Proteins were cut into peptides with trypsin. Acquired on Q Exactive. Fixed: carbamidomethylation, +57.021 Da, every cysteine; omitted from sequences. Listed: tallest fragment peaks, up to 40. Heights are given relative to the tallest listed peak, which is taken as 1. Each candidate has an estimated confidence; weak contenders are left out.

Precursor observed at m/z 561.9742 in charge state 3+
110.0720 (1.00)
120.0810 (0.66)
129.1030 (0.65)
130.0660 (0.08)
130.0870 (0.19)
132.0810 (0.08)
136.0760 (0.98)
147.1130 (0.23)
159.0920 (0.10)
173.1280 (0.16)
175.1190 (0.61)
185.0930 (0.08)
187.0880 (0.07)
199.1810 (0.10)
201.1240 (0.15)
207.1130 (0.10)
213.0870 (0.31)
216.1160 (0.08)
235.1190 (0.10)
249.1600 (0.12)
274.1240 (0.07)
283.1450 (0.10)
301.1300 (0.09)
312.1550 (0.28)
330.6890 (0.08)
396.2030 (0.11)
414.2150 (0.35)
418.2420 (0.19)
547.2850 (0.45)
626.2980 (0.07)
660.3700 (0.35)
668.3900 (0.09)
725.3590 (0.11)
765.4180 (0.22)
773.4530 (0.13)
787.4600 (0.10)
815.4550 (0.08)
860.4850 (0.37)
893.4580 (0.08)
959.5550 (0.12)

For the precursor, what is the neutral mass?
Neutral mass: 1682.901 Da; formula: (m/z − 1.00728) × 3.

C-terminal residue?
Residue: arginine (R).

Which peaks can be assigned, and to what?
175.12 y1; 418.24 y3; 547.29 y4; 660.37 y5; 330.69 y5^2; 773.45 y6; 860.49 y7; 959.56 y8; 414.22 b3; 626.30 b5; 725.36 b6; 396.20 b3-H2O; 893.46 b8-H2O; 249.16 a2; 173.13 SL-CO internal; 185.09 PD-CO internal; 201.12 SL internal; 213.09 PD internal; 235.12 HP internal; 301.13 YH internal; 312.16 PDV internal; 110.07 Imm-H; 136.08 Imm-Y

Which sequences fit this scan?
LYHPDVVSLIEKDR [0.99]

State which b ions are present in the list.
b3, b5 and b6.

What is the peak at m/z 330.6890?
m/z 330.6890, ion y5^2, the last 5 residues (IEKDR), charge 2+.

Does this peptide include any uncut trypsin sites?
1, C-terminal to K12.